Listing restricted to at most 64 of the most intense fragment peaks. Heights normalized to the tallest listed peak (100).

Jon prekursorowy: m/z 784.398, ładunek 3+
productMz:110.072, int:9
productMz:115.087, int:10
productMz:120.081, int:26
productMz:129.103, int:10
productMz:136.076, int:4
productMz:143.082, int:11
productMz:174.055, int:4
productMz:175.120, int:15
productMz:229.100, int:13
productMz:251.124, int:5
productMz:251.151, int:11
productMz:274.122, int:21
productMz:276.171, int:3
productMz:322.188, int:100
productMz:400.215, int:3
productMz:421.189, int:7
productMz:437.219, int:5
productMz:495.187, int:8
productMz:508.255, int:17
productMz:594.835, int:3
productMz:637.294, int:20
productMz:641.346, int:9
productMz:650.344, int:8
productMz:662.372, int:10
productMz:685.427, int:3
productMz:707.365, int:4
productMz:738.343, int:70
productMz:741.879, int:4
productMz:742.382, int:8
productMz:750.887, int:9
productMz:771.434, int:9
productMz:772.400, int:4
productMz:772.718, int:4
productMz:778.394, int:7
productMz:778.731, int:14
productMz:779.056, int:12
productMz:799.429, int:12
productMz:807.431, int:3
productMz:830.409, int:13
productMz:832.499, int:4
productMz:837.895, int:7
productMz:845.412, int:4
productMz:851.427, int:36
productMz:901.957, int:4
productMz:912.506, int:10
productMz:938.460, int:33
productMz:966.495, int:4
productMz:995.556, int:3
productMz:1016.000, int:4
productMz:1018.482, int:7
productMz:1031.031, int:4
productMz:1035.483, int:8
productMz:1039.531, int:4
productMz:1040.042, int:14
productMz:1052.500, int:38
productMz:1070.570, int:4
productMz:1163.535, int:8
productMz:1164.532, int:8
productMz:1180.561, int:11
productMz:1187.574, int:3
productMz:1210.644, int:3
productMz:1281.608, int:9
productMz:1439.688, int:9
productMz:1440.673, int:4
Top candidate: AAMFKLHLGTTQNSLTEADFR
Estimated confidence: near certain, 99%
Mods: none | Calculated monoisotopic mass: 2350.1740 Da | Explained intensity: 81% | Protein: Vacuolar protein sorting-associated protein 4B (VPS4B, O75351) | Observed mass: 2350.172 Da
Peak identities: 110.07 [imm. H], 115.09 [a2], 120.08 [imm. F], 143.08 [b2], 175.12 [y1], 251.15 [int LH], 274.12 [b3], 276.17 [int FK], 322.19 [y2], 400.22 [b7^2], 421.19 [b4], 437.22 [y3], 508.26 [y4], 637.29 [y5], 641.35 [b12-H2O^2], 650.34 [b12^2], 662.37 [b6], 707.37 [b13^2], 738.34 [y6], 741.88 [b14-H2O^2], 742.38 [b14-NH3^2], 750.89 [b14^2], 771.43 [a7], 778.39 [p-H2O^3], 778.73 [p-NH3^3], 799.43 [b7], 807.43 [b15^2], 845.41 [y15^2], 851.43 [y7], 901.96 [y16^2], 912.51 [b8], 938.46 [y8], 1031.03 [y18-NH3^2], 1035.48 [y9-NH3], 1039.53 [y18^2], 1052.50 [y9], 1070.57 [b10], 1163.54 [y10-NH3], 1164.53 [y10-NH3 13C], 1180.56 [y10], 1281.61 [y11], 1439.69 [y13]

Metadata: The biological source of the sample is Homo sapiens. Digestion: trypsin. Fragmentation method: HCD.